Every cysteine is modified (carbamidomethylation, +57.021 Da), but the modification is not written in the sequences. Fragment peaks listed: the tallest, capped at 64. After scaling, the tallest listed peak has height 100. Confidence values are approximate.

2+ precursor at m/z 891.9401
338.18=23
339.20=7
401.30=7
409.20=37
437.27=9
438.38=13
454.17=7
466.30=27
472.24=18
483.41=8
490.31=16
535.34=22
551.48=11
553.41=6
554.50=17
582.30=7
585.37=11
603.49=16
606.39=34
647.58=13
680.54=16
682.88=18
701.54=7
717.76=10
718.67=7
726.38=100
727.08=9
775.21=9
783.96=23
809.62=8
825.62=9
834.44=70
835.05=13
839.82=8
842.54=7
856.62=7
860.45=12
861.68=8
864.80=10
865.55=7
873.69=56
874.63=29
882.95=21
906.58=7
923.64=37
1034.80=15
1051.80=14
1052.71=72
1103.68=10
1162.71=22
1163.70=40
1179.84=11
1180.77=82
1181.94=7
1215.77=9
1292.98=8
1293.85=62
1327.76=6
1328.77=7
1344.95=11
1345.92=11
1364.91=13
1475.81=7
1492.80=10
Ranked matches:
* DTDSALQENEELFK(+8)K(+8), 99%
Formula: C63[13C]12H119N15[15N]4O30; Calculated mass: 1781.8654 Da; Mass error: +0.1 ppm; Share of listed intensity explained: 62%; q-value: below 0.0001; Protein match: Iron-sulfur cluster assembly SufBD family protein SAV0846 (SAV0846, Q99VF9); Measured neutral mass: 1781.866 Da; Order taken from the database: none
Peak assignments: y12++ 726.38 | y9+ 1180.77 | y8+ 1052.71 | y14++ 834.44 | y10+ 1293.85 | y9-NH3+ 1163.70 | y7+ 923.64 | y13++ 783.96 | y9-H2O+ 1162.71 | parent-H2O++ 882.95 | b5-H2O+ 472.24 | y5+ 680.54 | b6+ 603.49 | b5+ 490.31 | y10++ 647.58 | y3+ 438.38 | y11+ 1364.91 | b8+ 860.45 | y4+ 551.48 | b6-H2O+ 585.37 | b10+ 1103.68 | b13+ 1492.80 | y14-H2O++ 825.62 | y13-H2O++ 775.21 | y6+ 809.62 | y7-NH3+ 906.58 | b13-NH3+ 1475.81 | b12-NH3+ 1328.77 | y9+ 13C 1181.94 | b8-H2O+ 842.54 | b4-H2O+ 401.30 | b12-H2O+ 1327.76

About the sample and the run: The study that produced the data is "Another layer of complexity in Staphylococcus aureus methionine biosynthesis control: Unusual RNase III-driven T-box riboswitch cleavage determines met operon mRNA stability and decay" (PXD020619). Species sampled: Staphylococcus aureus subsp. aureus str. Newman. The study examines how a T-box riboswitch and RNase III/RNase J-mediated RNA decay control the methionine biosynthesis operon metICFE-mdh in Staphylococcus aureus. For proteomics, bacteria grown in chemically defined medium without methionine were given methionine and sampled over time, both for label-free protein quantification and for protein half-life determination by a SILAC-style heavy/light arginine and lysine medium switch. Enzyme: trypsin. Fragmentation technique: CID. The fragment scans are low resolution (about ±0.5 m/z).